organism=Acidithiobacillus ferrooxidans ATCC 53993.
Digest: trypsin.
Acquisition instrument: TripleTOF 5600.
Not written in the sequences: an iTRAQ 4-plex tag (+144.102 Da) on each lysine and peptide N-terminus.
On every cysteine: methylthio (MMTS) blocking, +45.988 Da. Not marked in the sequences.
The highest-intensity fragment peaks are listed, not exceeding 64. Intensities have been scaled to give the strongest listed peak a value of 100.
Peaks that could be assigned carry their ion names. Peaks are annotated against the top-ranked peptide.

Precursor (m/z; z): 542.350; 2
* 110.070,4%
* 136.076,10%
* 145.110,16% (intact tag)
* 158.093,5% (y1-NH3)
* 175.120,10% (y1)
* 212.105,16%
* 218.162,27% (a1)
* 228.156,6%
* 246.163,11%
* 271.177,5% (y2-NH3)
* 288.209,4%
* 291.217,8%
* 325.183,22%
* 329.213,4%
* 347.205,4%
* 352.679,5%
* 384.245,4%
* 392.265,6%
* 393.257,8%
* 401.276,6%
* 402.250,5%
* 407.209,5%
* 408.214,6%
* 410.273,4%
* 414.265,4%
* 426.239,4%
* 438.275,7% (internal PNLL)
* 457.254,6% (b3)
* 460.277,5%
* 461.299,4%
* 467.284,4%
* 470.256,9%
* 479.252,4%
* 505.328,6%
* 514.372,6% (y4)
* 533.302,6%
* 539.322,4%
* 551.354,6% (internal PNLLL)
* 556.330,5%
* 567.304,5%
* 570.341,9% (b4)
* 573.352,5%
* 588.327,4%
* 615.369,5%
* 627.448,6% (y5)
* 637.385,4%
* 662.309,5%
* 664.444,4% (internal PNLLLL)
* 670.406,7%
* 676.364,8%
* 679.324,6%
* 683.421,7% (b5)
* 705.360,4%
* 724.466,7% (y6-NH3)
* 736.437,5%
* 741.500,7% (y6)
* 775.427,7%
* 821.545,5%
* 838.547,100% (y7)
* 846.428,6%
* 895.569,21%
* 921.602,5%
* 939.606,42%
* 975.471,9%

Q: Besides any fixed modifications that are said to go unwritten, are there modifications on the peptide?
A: No, none.

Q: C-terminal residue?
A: That is arginine (R).

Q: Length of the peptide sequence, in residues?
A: 8 residues long.

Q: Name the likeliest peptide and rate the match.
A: TPNLLLLR
Match confidence: 0.99
Other possibilities: -

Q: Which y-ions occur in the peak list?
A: y1, y4, y5, y6 and y7.

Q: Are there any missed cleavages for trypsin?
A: None.

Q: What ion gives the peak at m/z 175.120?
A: What appears at m/z 175.120 is y1, namely the last residue (R), charge 1+.